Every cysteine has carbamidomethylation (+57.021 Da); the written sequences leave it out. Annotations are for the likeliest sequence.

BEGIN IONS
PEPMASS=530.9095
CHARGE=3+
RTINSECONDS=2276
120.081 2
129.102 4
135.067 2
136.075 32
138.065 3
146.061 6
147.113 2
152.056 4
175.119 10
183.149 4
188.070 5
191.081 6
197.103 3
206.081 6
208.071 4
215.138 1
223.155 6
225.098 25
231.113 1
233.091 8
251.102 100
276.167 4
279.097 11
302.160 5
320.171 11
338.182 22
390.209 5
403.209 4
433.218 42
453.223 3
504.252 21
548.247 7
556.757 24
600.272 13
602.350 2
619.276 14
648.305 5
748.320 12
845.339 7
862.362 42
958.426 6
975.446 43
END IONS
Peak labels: 175.119 (y1 +R); 276.167 (y2 +T); 390.209 (y3 +N); 504.252 (y4 +N); 619.276 (y5 +D); 748.320 (y6 +E); 862.362 (y7 +N); 975.446 (y8 +L); 556.757 (y9^2 +H); 600.272 (y10^2 +S); 279.097 (b2 +DY); 845.339 (y7-NH3); 958.426 (y8-NH3); 548.247 (y9-NH3^2); 648.305 (y11-NH3^2); 251.102 (a2); 197.103 (int(SH-CO)); 225.098 (int(SH)); 320.171 (int(LSH-H2O)); 338.182 (int(LSH)); 136.075 (imm. Y)
Candidate: DYLSHLNEDNNTR
Assignment confidence: very strong, 99%
Cleavages seen: 11 of 12 | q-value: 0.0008 | Source protein: Cleavage stimulation factor subunit 3 (CSTF3, Q12996) | Protein positions: 452-464 | Taxon: Homo sapiens | Termini: one end was not made by the enzyme | Residues the ladder does not order: D1-Y2

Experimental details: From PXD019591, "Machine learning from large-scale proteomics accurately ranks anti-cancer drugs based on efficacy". The sample material stems from Homo sapiens. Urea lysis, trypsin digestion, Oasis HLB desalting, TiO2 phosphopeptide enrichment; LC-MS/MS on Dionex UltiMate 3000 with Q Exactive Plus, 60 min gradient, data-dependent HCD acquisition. The sample: material: cancer cell line. Protease used: trypsin. Acquisition was done on Q Exactive Plus.